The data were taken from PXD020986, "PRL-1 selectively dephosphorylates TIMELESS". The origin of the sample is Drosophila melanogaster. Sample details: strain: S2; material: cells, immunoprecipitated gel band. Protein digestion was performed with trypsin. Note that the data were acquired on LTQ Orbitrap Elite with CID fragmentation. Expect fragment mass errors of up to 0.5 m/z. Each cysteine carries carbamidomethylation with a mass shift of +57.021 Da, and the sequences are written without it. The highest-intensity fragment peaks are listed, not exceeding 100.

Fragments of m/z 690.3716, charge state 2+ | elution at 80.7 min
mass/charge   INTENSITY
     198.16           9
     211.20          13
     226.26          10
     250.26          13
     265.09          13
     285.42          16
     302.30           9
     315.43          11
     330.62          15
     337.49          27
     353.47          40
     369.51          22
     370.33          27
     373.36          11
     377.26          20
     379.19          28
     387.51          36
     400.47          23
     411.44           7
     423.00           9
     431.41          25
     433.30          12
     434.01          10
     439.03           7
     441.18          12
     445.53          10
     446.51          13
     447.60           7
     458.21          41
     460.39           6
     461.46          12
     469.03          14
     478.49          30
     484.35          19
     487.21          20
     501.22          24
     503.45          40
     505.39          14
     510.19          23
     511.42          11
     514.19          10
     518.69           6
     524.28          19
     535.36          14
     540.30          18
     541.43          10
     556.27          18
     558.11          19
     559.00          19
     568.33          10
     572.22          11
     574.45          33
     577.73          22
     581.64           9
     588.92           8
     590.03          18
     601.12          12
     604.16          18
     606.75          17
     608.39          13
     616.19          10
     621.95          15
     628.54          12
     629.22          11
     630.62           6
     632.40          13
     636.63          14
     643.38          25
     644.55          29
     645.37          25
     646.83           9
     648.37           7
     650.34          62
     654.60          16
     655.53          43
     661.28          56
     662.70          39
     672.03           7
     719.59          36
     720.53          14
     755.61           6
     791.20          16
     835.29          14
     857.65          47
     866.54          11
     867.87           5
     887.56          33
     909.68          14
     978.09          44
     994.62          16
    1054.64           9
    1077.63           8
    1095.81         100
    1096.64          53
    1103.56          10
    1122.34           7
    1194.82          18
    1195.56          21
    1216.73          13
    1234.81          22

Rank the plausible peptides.
  NAVTQFLCSVLK 98%

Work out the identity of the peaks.
285.42 (b3), 434.01 (y7++), 446.51 (y4), 588.92 (y10-H2O++), 643.38 (b6-H2O), 661.28 (b6), 719.59 (y6), 720.53 (y6 M+1), 866.54 (y7), 994.62 (y8), 1095.81 (y9), 1096.64 (y9 M+1), 1103.56 (b10-NH3), 1194.82 (y10), 1216.73 (b11-NH3)

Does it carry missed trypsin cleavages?
The peptide contains none.

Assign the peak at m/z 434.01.
That's y7++ at m/z 434.01, in other words the last 7 residues (FLCSVLK), charge 2+.

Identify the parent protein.
C11.1, isoform A (c11.1, Q9W350), residues 321 to 332.